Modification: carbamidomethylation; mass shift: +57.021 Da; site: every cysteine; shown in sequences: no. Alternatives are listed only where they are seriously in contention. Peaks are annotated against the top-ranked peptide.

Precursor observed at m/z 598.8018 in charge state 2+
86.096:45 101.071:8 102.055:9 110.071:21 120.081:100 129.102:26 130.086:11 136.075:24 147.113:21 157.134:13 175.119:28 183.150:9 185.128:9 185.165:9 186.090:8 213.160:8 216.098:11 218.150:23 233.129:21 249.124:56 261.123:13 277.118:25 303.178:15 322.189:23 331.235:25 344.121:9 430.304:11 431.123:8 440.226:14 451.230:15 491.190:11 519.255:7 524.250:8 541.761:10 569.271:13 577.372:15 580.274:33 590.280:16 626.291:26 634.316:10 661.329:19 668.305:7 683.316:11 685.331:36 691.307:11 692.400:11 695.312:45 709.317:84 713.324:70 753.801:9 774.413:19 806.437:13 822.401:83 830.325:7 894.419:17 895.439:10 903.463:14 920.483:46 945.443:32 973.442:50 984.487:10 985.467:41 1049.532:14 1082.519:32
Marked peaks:
y1 147.113
y2 218.150
y3 331.235
y4 430.304
y5 577.372
y6 692.400
y7 806.437
y8 920.483
y9 1049.532
b2 277.118
y1-H2O 129.102
y1-NH3 130.086
y8-NH3 903.463
a2 249.124
internal NND 344.121
internal NNDF 491.190
imm. L/I 86.096
imm. E 102.055
imm. F 120.081
Candidates, best first: {"FENNDFVIAK": 0.99}
Modifications: none
Elemental formula: C55H81N13O17
Calculated monoisotopic mass: 1195.5873 Da
Mass error: +1.4 ppm
Explained intensity: 33%
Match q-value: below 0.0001
Protein match: Zinc finger (CCCH type) motif-containing protein (TGME49_256820, S8GBL0)
Position in protein: 694-703
Observed mass: 1195.589 Da
Probable co-eluting peptide: RGPEEGSPYLEEEFR [z=3] - y1 175.119, y2 322.189, b4 440.226, y3 451.230, b5 569.271, y4 580.274, b6 626.291, y5 709.317, b7 713.324, y6 822.401, b9 973.442, y7 985.467, y8 1082.519

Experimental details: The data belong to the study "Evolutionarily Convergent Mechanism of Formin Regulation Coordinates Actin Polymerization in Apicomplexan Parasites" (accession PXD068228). Source organism: Toxoplasma gondii ME49. Recorded for this sample: strain: ME49; extract: in-gel tryptic digest. The peptides result from digestion with trypsin. Measured on Orbitrap Eclipse.